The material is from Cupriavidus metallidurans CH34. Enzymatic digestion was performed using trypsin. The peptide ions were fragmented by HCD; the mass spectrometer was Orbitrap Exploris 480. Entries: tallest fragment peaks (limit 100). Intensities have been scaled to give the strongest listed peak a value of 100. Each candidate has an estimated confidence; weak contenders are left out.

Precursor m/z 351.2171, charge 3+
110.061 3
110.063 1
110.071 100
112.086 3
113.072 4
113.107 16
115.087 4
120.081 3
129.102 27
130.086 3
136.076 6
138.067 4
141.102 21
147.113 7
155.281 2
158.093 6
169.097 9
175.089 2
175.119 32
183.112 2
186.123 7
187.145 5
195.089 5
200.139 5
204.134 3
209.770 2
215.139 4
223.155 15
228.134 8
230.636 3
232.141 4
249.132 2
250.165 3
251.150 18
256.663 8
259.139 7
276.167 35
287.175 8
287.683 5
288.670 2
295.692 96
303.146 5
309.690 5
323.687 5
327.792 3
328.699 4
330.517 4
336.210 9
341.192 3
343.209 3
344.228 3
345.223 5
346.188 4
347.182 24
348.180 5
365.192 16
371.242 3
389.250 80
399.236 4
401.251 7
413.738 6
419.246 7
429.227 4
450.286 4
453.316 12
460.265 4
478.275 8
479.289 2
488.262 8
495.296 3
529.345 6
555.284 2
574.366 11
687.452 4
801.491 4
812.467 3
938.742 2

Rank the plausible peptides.
HLNLK[Carbamidomethyl]ITR - probable

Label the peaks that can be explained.
- H immonium, 110.071
- y3, 389.250
- y2, 276.167
- y1, 175.119
- b3-H2O, 347.182
- b2, 251.150
- b3, 365.192
- a2, 223.155
- y4, 574.366
- LN internal, 228.134
- b4, 478.275
- y6(2+), 401.251
- y2-NH3, 259.139
- y3-H2O(2+), 186.123
- y1-NH3, 158.093
- LN-CO internal, 200.139
- b5-NH3(2+), 323.687
- IT-CO internal, 187.145
- y4(2+), 287.683
- y6, 801.491
- b4-H2O, 460.265
- y5, 687.452
- IT internal, 215.139
- R-NH3 immonium, 112.086
- b4-H2O(2+), 230.636
- y5(2+), 344.228
- y3-H2O, 371.242

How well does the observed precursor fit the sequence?
theoretical_mz=351.2172; error=-0.3 ppm.

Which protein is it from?
Chaperone protein DnaK (dnaK, O33522), residues 296 to 303.

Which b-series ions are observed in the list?
b2, b3 and b4.

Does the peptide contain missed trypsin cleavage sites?
Zero.